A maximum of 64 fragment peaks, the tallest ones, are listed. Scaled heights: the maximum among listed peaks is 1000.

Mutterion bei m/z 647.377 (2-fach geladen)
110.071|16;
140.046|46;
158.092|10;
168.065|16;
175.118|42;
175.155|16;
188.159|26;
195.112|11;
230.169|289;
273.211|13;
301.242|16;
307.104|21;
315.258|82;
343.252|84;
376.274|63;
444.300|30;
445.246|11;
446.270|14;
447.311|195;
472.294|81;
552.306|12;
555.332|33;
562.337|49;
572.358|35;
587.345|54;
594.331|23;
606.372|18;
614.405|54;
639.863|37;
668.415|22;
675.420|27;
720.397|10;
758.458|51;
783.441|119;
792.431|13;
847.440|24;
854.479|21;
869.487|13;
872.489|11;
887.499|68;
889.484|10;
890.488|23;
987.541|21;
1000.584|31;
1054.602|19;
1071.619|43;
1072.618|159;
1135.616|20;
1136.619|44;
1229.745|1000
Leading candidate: [TMT6plex]-IEM[Oxidation]IDAK[TMT6plex] (0.99)
Molecular formula: C51[13C]8H102N10[15N]2O17S
Matched intensity: 39%
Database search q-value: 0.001
Protein's organism: Nematostella vectensis
Measured neutral mass: 1292.739 Da
Peak annotations: 376.274 (y(1) +K[TMT6plex]), 447.311 (y(2) +A), 562.337 (y(3) +D), 675.420 (y(4) +I), 343.252 (b(1) +[TMT6plex]-I), 472.294 (b(2) +E), 847.440 (b(5) +M[Oxidation]ID), 758.458 (y(5)-64), 887.499 (y(6)-64), 555.332 (b(3)-64), 668.415 (b(4)-64), 783.441 (b(5)-64), 854.479 (b(6)-64), 315.258 (a(1)), 444.300 (a(2)), 230.169 (cleaved tag)

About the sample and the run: Source organism: Nematostella vectensis. Experimental condition: material: decellularized mesoglea (extracellular matrix). The protein sample was treated with trypsin for digestion. The peptides were measured on Q Exactive.